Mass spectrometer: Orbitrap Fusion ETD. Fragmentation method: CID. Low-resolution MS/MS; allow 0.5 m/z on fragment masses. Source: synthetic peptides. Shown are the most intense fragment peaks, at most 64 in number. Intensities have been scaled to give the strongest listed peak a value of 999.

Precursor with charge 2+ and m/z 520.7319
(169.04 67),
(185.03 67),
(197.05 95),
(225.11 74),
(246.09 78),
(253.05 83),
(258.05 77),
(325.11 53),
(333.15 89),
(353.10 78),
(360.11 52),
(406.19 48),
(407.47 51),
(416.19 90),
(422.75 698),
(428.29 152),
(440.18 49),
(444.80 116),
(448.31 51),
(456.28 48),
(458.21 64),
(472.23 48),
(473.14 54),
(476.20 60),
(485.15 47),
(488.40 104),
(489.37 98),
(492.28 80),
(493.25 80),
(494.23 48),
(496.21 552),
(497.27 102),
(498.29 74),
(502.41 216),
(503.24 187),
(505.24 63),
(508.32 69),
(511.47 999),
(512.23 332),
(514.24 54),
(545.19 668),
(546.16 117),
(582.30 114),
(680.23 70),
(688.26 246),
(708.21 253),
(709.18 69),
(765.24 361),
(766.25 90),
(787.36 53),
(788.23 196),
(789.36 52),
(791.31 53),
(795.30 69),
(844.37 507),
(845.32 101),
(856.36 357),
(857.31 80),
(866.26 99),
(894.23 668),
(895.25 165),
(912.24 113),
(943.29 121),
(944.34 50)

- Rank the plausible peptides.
  SSASIGDM(ox)EK 99%

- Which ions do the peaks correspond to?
  y6 at 708.21 | y7 at 795.30 | y8 at 866.26 | b3 at 246.09 | b4 at 333.15 | b8 at 765.24 | b9 at 894.23 | y2-H2O at 258.05 | b6-H2O at 485.15 | precursor-H2O^2 at 511.47 | y6 M+1 at 709.18 | b8 M+1 at 766.25 | b9 M+1 at 895.25

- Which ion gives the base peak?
  That peak, m/z 511.47, is precursor-H2O^2: the whole peptide after loss of water.

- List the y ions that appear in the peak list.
  y6, y7 and y8.